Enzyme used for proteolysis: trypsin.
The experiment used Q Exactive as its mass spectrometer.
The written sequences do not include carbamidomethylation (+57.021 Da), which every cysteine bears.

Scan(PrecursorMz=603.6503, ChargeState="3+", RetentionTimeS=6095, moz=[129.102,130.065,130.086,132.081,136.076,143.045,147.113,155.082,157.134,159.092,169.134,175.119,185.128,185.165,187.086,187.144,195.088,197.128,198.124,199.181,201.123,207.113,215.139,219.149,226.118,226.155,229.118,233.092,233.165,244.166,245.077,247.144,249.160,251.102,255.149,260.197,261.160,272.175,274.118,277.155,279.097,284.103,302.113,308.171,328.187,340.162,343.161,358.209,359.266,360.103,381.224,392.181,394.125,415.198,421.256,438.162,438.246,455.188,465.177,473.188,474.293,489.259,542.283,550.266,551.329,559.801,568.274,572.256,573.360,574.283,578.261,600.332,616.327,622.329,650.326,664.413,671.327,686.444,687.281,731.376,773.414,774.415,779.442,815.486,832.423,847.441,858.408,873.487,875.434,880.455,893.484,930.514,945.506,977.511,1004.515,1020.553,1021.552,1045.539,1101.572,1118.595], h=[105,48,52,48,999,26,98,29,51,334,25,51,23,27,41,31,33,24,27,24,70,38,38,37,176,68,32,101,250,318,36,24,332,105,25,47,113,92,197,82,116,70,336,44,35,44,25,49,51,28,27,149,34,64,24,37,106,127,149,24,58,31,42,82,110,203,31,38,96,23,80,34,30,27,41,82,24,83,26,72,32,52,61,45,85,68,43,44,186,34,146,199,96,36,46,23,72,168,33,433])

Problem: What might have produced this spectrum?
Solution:
#1 IYDWIPQNDLLGHPK (very strong, 99%)

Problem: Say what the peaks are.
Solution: Y immonium at 136.076; y10 at 1118.595; internal DW at 302.113; W immonium at 159.092; a2 at 249.160; y2 at 244.166; y10 2+ at 559.801; internal DW-CO at 274.118; internal PQ at 226.118; b3 at 392.181; internal YDW at 465.177; y8 at 893.484; internal PQND at 455.188; internal YD at 279.097; y5 at 551.329; y4 at 438.246; internal YD-CO at 251.102; y1-H2O at 129.102; y1 at 147.113; y6 at 664.413; a4 at 550.266; b2 at 277.155; b4 at 578.261; y9 at 1021.552; internal DL-CO at 201.123; y2-H2O at 226.155; internal DWI at 415.198; y7 at 779.442; y1-NH3 at 130.086; y9-NH3 at 1004.515; internal PQN at 340.162; internal LGH at 308.171; internal GH at 195.088; y10-NH3 at 1101.572; internal DL at 229.118; internal PQNDL at 568.274; y3 at 381.224; internal PQ-CO at 198.124; internal NDL at 343.161; internal LLGH at 421.256